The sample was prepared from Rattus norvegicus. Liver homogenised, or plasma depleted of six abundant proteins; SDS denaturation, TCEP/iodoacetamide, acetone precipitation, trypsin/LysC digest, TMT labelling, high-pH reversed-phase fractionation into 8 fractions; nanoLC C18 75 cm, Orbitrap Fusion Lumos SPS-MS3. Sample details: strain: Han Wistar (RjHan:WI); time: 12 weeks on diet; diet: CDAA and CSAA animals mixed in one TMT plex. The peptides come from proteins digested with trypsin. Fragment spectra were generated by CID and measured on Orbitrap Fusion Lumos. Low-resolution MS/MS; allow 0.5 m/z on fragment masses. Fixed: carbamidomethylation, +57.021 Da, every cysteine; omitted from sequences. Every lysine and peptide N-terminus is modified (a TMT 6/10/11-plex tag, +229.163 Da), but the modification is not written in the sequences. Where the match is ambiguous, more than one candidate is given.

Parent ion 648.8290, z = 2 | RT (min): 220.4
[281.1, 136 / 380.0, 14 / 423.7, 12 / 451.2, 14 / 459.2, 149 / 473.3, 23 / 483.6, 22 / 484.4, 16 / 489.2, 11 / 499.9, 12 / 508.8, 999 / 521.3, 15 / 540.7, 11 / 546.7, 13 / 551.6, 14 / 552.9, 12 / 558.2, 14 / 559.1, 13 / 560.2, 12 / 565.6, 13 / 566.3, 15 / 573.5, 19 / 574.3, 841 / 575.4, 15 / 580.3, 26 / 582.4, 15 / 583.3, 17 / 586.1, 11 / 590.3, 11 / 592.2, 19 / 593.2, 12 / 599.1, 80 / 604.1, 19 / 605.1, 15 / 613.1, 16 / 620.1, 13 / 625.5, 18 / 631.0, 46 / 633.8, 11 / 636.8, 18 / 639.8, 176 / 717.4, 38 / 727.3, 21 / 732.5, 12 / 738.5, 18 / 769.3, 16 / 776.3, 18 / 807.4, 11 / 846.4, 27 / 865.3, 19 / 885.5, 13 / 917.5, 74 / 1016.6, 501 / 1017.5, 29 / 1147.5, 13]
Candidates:
1) GSFPVEAVMM 99%
PTMs: only the fixed ones
Formula: C55[13C]4H94N11[15N]O16S2
Error: -1.7 ppm
Matched intensity: 27%
Backbone bonds with an ion: 4 of 9
Protein: Pyruvate kinase PKLR (Pklr, P12928)
Organism: Rattus norvegicus
Measured neutral mass: 1295.643 Da
Peak labels:
281.1  y2
580.3  y5
717.4  b5
846.4  b6
917.5  b7
1016.6  b8
639.8  p-H2O²⁺
1017.5  b8 isotope